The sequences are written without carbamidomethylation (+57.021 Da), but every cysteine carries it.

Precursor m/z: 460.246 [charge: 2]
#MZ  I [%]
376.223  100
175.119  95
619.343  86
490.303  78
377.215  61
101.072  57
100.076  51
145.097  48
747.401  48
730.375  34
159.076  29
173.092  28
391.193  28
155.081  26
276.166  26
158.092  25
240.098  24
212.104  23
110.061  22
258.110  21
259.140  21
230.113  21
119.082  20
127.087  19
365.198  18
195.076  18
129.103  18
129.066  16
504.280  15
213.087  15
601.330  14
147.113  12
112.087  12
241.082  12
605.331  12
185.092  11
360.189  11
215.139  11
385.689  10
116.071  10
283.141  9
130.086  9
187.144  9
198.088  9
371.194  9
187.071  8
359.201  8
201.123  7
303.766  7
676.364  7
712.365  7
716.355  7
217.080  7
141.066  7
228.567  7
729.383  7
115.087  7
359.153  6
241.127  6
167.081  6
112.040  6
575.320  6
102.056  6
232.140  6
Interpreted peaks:
- imm(Q), 101.07
- imm(E), 102.06
- imm(R-NH3), 112.09
- a2, 145.10
- b2-H2O, 155.08
- y1-NH3, 158.09
- b2, 173.09
- y1, 175.12
- int(LT-CO), 187.14
- int(TQ-H2O), 212.10
- int(LT), 215.14
- int(TQ), 230.11
- int(QE-H2O), 240.10
- int(QE), 258.11
- y2-NH3, 259.14
- y2, 276.17
- b3-H2O, 283.14
- y3-H2O, 359.20
- y3-NH3, 360.19
- y6-H2O 2+, 365.20
- int(QEL), 371.19
- y3, 377.22
- y4, 490.30
- y5-H2O, 601.33
- y5, 619.34
- y6-H2O, 729.38
- y6-NH3, 730.38
- y6, 747.40
Top hit: ATQELTTR
ID confidence: secure, 99%
Mods: none | Formula: C37H66N12O15 | Explained intensity: 61% | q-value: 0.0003 | Taxon: Drosophila melanogaster | Order taken from the database: A1-T2

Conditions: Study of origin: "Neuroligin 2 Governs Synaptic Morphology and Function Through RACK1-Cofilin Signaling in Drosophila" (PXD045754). Sample organism: Drosophila melanogaster. Conditions of this sample: extract: affinity pull-down. Proteins were digested with trypsin. Fragmentation was carried out by HCD, with Q Exactive as the instrument.